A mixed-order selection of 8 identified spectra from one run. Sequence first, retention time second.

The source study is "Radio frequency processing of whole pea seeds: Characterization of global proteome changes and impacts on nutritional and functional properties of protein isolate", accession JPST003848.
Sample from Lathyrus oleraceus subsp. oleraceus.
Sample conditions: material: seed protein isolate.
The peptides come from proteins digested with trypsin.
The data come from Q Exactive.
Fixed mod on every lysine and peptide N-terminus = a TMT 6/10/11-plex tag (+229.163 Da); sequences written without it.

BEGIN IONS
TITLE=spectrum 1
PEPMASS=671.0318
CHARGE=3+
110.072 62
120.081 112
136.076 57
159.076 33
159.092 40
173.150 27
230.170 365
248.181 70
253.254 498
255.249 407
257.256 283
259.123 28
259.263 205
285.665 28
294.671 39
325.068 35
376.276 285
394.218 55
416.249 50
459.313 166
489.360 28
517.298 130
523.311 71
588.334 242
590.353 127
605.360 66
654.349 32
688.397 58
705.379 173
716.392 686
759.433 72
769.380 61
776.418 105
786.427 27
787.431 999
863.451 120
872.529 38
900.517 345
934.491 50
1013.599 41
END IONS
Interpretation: WTAQALLASADMM(+15.99)K, probability 95%
Identified fragments:
| m/z | ion |
|---|---|
| 159.076 | internal AS |
| 159.092 | immonium W |
| 230.170 | whole tag |
| 376.276 | y1 |
| 416.249 | b1 |
| 459.313 | y2-CH4SO |
| 517.298 | b2 |
| 523.311 | y2 |
| 588.334 | b3 |
| 590.353 | y3-CH4SO |
| 654.349 | y3 |
| 688.397 | a4 |
| 705.379 | y4-CH4SO |
| 716.392 | b4 |
| 759.433 | a5 |
| 769.380 | y4 |
| 776.418 | y5-CH4SO |
| 787.431 | b5 |
| 863.451 | y6-CH4SO |
| 900.517 | b6 |
| 934.491 | y7-CH4SO |
| 1013.599 | b7 |
Retention time: 72.3 min

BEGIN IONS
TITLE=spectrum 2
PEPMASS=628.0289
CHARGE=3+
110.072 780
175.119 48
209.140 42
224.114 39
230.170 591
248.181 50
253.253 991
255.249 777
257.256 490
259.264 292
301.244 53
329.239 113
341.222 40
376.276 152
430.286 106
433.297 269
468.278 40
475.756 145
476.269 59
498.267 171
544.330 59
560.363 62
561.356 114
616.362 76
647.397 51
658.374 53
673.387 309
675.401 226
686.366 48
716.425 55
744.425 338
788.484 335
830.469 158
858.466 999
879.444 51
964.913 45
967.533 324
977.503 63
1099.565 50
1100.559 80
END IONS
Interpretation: VTWGANHVINQGK, probability 99%
Identified fragments:
| m/z | ion |
|---|---|
| 110.072 | immonium H |
| 230.170 | whole tag |
| 301.244 | a1 |
| 329.239 | b1 |
| 376.276 | y1 |
| 430.286 | b2 |
| 433.297 | y2 |
| 498.267 | b7++ |
| 544.330 | y3-NH3 |
| 561.356 | y3 |
| 616.362 | b3 |
| 658.374 | y4-NH3 |
| 673.387 | b4 |
| 675.401 | y4 |
| 716.425 | a5 |
| 744.425 | b5 |
| 788.484 | y5 |
| 830.469 | a6 |
| 858.466 | b6 |
Retention time: 43.0 min

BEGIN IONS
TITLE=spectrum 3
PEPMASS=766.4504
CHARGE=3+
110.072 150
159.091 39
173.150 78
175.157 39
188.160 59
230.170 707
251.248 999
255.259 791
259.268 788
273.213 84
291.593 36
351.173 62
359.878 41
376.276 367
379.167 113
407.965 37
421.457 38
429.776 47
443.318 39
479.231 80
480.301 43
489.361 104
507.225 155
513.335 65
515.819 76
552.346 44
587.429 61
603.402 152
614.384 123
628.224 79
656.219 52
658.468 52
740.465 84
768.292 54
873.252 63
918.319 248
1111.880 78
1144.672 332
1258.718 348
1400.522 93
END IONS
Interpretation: KAEATANNIWHNLK, probability 99%
Identified fragments:
| m/z | ion |
|---|---|
| 110.072 | immonium H |
| 159.091 | immonium W |
| 230.170 | whole tag |
| 376.276 | y1 |
| 429.776 | b4++ |
| 480.301 | b5++ |
| 489.361 | y2 |
| 515.819 | b6++ |
| 587.429 | b1 |
| 603.402 | y3 |
| 658.468 | b2 |
| 740.465 | y4 |
| 1144.672 | b7 |
| 1258.718 | b8 |
Retention time: 48.5 min

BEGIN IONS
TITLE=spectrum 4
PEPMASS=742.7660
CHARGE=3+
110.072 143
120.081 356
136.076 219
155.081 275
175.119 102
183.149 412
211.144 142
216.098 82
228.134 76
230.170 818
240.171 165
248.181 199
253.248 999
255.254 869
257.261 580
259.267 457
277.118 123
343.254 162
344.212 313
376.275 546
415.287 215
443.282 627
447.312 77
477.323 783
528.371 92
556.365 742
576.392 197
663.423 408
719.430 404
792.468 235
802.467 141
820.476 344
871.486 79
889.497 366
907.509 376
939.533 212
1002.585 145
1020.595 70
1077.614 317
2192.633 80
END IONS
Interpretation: NVIYTSIGPIFESVTK, probability 99%
Identified fragments:
| m/z | ion |
|---|---|
| 120.081 | immonium F |
| 136.076 | immonium Y |
| 155.081 | internal GP |
| 183.149 | internal PI-CO |
| 211.144 | internal PI |
| 230.170 | whole tag |
| 277.118 | internal FE |
| 344.212 | b1 |
| 376.275 | y1 |
| 415.287 | a2 |
| 443.282 | b2 |
| 477.323 | y2 |
| 528.371 | a3 |
| 556.365 | b3 |
| 576.392 | y3 |
| 663.423 | y4 |
| 719.430 | b4 |
| 792.468 | y5 |
| 802.467 | b5-H2O |
| 820.476 | b5 |
| 889.497 | b6-H2O |
| 907.509 | b6 |
| 939.533 | y6 |
| 1002.585 | b7-H2O |
| 1020.595 | b7 |
| 1077.614 | b8 |
Retention time: 81.2 min

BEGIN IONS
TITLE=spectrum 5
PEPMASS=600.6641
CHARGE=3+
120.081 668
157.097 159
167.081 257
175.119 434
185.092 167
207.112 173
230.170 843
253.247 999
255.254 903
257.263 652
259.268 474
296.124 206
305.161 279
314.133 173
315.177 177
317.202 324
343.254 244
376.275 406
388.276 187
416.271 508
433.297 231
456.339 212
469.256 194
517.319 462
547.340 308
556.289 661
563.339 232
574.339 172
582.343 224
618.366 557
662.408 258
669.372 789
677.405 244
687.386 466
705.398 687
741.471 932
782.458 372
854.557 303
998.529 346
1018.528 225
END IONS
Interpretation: SVTTSPSELLSFFR, probability 99%
Identified fragments:
| m/z | ion |
|---|---|
| 120.081 | immonium F |
| 157.097 | internal SP-CO |
| 167.081 | internal SP-H2O |
| 175.119 | y1 |
| 185.092 | internal SP |
| 230.170 | whole tag |
| 296.124 | internal PSE-H2O |
| 305.161 | y2-NH3 |
| 314.133 | internal PSE |
| 317.202 | b1 |
| 388.276 | a2 |
| 416.271 | b2 |
| 469.256 | y3 |
| 517.319 | b3 |
| 556.289 | y4 |
| 618.366 | b4 |
| 669.372 | y5 |
| 677.405 | a5 |
| 687.386 | b5-H2O |
| 705.398 | b5 |
| 782.458 | y6 |
| 998.529 | y8 |
| 1018.528 | b8 |
Retention time: 80.7 min

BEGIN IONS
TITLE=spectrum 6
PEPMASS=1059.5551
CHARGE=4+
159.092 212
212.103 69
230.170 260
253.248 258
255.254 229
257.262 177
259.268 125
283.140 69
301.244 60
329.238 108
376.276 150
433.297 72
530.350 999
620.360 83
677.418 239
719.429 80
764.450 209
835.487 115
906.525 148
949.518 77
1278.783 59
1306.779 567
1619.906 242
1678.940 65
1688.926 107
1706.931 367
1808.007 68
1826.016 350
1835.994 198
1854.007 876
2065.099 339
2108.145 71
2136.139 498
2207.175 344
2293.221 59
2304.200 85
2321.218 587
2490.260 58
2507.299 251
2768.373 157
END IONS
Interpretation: VYGAVTEKPSESFPNAANWYDAVSSSLAASFPGK, probability 99%
Identified fragments:
| m/z | ion |
|---|---|
| 159.092 | immonium W |
| 212.103 | internal PN |
| 230.170 | whole tag |
| 283.140 | internal PNA |
| 301.244 | a1 |
| 329.238 | b1 |
| 376.276 | y1 |
| 433.297 | y2 |
| 530.350 | y3 |
| 620.360 | b4 |
| 677.418 | y4 |
| 719.429 | b5 |
| 764.450 | y5 |
| 835.487 | y6 |
| 906.525 | y7 |
| 949.518 | b7 |
| 1278.783 | a8 |
| 1306.779 | b8 |
| 1619.906 | b11 |
| 1678.940 | a12 |
| 1688.926 | b12-H2O |
| 1706.931 | b12 |
| 1826.016 | a13 |
| 1835.994 | b13-H2O |
| 1854.007 | b13 |
| 2065.099 | b15 |
| 2108.145 | a16 |
| 2136.139 | b16 |
| 2207.175 | b17 |
| 2293.221 | a18 |
| 2304.200 | b18-NH3 |
| 2321.218 | b18 |
| 2490.260 | b19-NH3 |
| 2507.299 | b19 |
| 2768.373 | b21-NH3 |
Retention time: 87.1 min

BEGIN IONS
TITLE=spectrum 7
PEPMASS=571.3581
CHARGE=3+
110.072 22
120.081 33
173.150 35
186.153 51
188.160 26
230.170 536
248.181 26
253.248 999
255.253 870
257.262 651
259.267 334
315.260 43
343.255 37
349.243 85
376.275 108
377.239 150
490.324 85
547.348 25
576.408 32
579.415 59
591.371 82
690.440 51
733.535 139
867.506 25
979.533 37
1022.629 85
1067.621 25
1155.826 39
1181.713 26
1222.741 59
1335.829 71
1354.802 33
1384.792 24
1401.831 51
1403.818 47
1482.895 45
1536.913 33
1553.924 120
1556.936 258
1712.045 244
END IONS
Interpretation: FLTVSSDKK, probability 99%
Identified fragments:
| m/z | ion |
|---|---|
| 120.081 | immonium F |
| 230.170 | whole tag |
| 349.243 | a1 |
| 376.275 | y1 |
| 377.239 | b1 |
| 490.324 | b2 |
| 591.371 | b3 |
| 690.440 | b4 |
| 733.535 | y2 |
| 979.533 | b7 |
| 1022.629 | y5 |
| 1222.741 | y7 |
| 1335.829 | y8 |
Retention time: 47.0 min

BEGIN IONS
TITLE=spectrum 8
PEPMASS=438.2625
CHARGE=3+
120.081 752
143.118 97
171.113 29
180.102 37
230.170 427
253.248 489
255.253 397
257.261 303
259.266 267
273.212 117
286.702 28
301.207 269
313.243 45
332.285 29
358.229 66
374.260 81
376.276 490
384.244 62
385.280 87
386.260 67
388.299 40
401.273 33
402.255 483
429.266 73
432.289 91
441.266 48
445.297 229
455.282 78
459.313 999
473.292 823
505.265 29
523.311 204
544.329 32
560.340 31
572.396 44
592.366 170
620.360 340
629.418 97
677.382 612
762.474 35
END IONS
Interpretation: ATAFGLM(+15.99)K, probability 99%
Identified fragments:
| m/z | ion |
|---|---|
| 120.081 | immonium F |
| 143.118 | internal GL-CO |
| 171.113 | internal GL |
| 230.170 | whole tag |
| 273.212 | a1 |
| 301.207 | b1 |
| 374.260 | a2 |
| 376.276 | y1 |
| 384.244 | b2-H2O |
| 402.255 | b2 |
| 445.297 | a3 |
| 455.282 | b3-H2O |
| 459.313 | y2-CH4SO |
| 473.292 | b3 |
| 523.311 | y2 |
| 572.396 | y3-CH4SO |
| 592.366 | a4 |
| 620.360 | b4 |
| 629.418 | y4-CH4SO |
| 677.382 | b5 |
Retention time: 48.6 min